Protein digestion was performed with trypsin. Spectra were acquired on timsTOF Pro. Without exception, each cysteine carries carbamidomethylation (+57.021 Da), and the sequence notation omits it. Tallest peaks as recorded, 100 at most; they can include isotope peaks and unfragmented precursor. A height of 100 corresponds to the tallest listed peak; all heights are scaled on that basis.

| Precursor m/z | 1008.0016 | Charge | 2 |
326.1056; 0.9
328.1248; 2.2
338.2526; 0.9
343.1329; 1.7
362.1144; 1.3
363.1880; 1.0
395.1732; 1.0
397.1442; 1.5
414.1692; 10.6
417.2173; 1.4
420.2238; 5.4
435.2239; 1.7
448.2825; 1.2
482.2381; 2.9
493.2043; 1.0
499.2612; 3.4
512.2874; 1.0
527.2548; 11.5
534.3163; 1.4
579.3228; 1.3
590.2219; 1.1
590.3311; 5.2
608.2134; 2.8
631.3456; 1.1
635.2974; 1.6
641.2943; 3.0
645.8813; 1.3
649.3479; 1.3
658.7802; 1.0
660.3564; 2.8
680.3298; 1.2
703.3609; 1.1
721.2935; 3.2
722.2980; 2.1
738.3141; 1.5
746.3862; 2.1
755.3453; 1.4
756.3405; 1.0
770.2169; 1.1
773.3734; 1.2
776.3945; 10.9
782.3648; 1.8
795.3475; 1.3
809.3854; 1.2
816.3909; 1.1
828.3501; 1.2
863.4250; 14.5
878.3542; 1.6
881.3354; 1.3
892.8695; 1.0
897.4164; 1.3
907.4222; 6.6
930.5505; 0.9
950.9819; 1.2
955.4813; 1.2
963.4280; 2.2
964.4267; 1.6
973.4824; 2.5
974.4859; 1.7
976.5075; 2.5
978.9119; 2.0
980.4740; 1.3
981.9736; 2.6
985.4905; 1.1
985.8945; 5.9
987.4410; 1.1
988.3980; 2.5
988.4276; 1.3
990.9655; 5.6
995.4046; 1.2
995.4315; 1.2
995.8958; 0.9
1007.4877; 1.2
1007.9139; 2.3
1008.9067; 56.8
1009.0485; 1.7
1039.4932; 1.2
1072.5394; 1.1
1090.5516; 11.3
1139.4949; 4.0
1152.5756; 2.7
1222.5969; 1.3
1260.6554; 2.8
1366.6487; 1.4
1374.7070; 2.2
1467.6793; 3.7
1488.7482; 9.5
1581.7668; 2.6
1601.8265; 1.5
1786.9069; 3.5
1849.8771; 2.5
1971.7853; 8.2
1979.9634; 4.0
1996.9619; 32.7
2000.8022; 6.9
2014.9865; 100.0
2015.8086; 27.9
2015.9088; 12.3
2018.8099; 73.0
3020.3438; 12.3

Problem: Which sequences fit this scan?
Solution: NNNAINNGINLSGEGLCIK (99%)

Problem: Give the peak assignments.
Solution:
- b3-NH3, 326.1056
- b3, 343.1329
- b4-NH3, 397.1442
- b4, 414.1692
- y3, 420.2238
- a5, 499.2612
- b5, 527.2548
- y5, 590.3311
- b6, 641.2943
- b7-NH3, 738.3141
- b7, 755.3453
- y7, 776.3945
- b8-NH3, 795.3475
- y8, 863.4250
- b9-H2O, 907.4222
- y18++, 950.9819
- y9, 976.5075
- b10, 1039.4932
- y10-H2O, 1072.5394
- y10, 1090.5516
- b11, 1152.5756
- b12-NH3, 1222.5969
- y12, 1260.6554
- y13, 1374.7070
- y14, 1488.7482
- y15, 1601.8265
- y17, 1786.9069
- parent, 2014.9865
Apparently also in the isolation window: FSTVITNINENFNTGESK (2+), giving y3 363.1880, b4 435.2239, y6 635.2974, y7 782.3648, y10 1139.4949